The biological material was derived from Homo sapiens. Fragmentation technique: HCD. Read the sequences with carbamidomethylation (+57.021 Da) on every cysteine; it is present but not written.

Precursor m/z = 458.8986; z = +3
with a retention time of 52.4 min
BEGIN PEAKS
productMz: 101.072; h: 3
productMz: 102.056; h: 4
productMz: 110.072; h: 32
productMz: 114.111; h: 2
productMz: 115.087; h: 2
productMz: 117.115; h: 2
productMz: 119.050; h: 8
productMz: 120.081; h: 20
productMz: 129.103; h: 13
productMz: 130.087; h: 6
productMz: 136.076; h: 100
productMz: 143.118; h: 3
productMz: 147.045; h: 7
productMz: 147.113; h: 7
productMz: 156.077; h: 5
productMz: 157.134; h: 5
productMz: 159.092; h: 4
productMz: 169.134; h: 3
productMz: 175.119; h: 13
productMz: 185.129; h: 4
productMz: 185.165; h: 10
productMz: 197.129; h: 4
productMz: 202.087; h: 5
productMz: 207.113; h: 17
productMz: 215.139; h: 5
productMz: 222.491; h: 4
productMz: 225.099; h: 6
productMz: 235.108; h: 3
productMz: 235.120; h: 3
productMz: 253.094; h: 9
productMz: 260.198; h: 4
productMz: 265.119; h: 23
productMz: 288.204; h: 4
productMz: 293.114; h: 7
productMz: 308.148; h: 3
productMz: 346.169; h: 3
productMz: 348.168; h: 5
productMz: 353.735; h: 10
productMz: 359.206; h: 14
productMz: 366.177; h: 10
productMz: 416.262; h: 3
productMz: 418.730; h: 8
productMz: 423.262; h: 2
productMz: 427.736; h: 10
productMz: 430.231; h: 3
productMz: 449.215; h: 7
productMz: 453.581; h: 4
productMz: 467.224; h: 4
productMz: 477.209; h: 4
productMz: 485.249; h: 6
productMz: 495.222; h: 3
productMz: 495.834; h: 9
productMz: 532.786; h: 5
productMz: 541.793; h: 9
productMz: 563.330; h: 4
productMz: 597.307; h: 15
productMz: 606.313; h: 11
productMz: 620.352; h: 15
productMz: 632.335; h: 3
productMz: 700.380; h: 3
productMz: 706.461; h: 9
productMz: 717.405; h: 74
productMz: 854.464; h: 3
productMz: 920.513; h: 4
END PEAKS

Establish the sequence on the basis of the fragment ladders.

Neutral mass 1373.674 Da (precursor m/z 458.8986, 3+).

Beginning at water plus a proton (19.018), read the y ions from the C-terminus:
y1 175.119: +156.101 = R
y2 288.204: +113.085 = L/I
y3 416.262: +128.058 = Q
y4 563.330: +147.068 = F
y5 620.352: +57.022 = G
y6 717.405: +97.053 = P
y7 854.464: +137.059 = H
From the last y ion to the whole peptide (MH+): 520.22 = an unassigned stretch

Partial sequence: <gap 520.22>HPGFQLR. Mass does not tell L from I, so L stands for either.

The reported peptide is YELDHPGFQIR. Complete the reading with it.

Gap 520.22 -> YELD (520.217)
Total: 1373.673 Da calculated, 1373.674 Da from the precursor.

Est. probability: 0.99
Interpreted peaks: 101.07 (imm Q) | 102.06 (imm E) | 110.07 (imm H) | 120.08 (imm F) | 136.08 (imm Y) | 175.12 (y1) | 225.10 (internal DH-CO) | 235.12 (internal HP) | 253.09 (internal DH) | 265.12 (a2) | 288.20 (y2) | 293.11 (b2) | 359.21 (y6++) | 366.18 (internal LDH) | 416.26 (y3) | 427.74 (y7++) | 485.25 (y8++) | 495.22 (internal ELDH) | 532.79 (y9-H2O++) | 541.79 (y9++) | 563.33 (y4) | 597.31 (y10-H2O++) | 606.31 (y10++) | 620.35 (y5) | 700.38 (y6-NH3) | 717.41 (y6) | 854.46 (y7)